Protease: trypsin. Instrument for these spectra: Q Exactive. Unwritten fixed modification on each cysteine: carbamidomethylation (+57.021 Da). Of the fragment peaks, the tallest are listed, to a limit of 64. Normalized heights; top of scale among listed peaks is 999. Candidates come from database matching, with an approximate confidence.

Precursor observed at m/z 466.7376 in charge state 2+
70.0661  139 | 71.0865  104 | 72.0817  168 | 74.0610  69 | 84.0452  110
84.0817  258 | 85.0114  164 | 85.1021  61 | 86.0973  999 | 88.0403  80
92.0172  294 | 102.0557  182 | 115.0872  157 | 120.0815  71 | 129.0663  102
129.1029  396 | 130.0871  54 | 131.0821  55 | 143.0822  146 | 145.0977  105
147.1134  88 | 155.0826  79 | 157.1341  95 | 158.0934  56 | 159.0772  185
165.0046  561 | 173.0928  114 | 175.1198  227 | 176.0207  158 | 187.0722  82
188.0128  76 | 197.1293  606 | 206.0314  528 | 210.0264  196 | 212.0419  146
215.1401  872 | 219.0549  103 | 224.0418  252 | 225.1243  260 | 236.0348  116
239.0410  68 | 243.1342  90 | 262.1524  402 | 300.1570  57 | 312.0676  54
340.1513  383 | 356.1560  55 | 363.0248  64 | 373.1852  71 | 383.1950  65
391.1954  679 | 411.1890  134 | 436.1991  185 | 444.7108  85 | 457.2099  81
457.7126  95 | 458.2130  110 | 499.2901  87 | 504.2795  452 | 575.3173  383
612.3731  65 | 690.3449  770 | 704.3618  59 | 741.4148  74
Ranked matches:
  EIDAIESR (50%)
  ELDAIESR (50%)
I/L variants: identical fragment masses.
Observed mass: 931.461 Da
Fragment annotation (first sequence):
- immonium E-H2O, 84.0452
- immonium L/I, 86.0973
- immonium D, 88.0403
- a1, 102.0557
- y1-NH3, 158.0934
- int DA-CO, 159.0772
- y1, 175.1198
- int DA, 187.0722
- a2, 215.1401
- b2-H2O, 225.1243
- b2, 243.1342
- y2, 262.1524
- int IDA, 300.1570
- b3-H2O, 340.1513
- y3-H2O, 373.1852
- y3, 391.1954
- b4-H2O, 411.1890
- y4, 504.2795
- y5, 575.3173
- y6, 690.3449